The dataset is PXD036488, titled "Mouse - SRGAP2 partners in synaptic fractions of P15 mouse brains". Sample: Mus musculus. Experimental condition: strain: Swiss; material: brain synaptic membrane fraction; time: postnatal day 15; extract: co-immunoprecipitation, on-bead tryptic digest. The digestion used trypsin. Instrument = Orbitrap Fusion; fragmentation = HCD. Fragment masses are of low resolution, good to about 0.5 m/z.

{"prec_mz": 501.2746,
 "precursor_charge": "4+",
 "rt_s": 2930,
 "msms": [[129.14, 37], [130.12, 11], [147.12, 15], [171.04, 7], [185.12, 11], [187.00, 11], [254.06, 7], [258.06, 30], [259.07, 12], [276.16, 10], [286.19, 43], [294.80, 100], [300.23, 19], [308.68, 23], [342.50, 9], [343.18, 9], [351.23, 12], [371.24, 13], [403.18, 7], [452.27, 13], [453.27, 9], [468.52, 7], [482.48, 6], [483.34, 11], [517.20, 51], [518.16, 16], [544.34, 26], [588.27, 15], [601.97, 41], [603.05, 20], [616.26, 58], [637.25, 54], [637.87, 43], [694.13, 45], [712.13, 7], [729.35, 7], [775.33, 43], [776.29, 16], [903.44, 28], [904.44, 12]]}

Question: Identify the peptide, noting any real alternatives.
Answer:
* VRM[Oxidation]NVLADALKSINNAEK	99%

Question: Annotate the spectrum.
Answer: 147.12 -> y1+; 258.06 -> y2-H2O+; 276.16 -> y2+; 308.68 -> b5++; 403.18 -> b3+; 452.27 -> y8++; 517.20 -> b4+; 518.16 -> b4+ isotope; 544.34 -> y10++; 588.27 -> a5+; 601.97 -> y11++; 616.26 -> b5+; 637.25 -> y12++; 694.13 -> y13++; 729.35 -> b6+; 775.33 -> y7+; 776.29 -> y7+ isotope; 903.44 -> y8+; 904.44 -> y8+ isotope